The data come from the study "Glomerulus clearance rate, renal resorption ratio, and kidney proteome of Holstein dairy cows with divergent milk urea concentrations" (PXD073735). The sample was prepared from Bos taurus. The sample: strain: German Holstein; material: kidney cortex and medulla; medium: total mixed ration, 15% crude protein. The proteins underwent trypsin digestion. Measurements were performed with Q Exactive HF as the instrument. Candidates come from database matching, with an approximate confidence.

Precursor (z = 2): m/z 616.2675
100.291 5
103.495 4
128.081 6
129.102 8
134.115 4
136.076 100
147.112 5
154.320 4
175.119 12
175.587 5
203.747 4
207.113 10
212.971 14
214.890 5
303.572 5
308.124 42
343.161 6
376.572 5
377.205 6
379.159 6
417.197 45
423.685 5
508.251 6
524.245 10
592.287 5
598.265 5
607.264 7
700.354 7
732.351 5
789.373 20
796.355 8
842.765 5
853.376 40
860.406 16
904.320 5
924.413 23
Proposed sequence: SGYAGGM(+15.99)SQTEK [99%]
Molecular formula: C49H78N14O21S
Theoretical neutral mass: 1230.5187 Da
Precursor error: +1.4 ppm
Intensity explained: 59%
Backbone bonds with an ion: 6 of 11
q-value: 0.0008
From protein: long-chain-fatty-acid--CoA ligase (SLC27A2, F1MQP2)
Protein positions: 383-394
Observed mass: 1230.520 Da
Termini: one end was not made by the enzyme
Residues whose order the peaks leave open: S1-Y3, G6-M7, S8-Q9, T10-E11
Fragment ions: 136.076 Imm-Y; 308.124 b3; 853.376 y8; 924.413 y9; 789.373 y8-CH4SO; 129.102 y1-H2O; 796.355 y7; 607.264 precursor-H2O^2+; 379.159 b4; 377.205 y3; 592.287 y5; 147.112 y1; 732.351 y7-CH4SO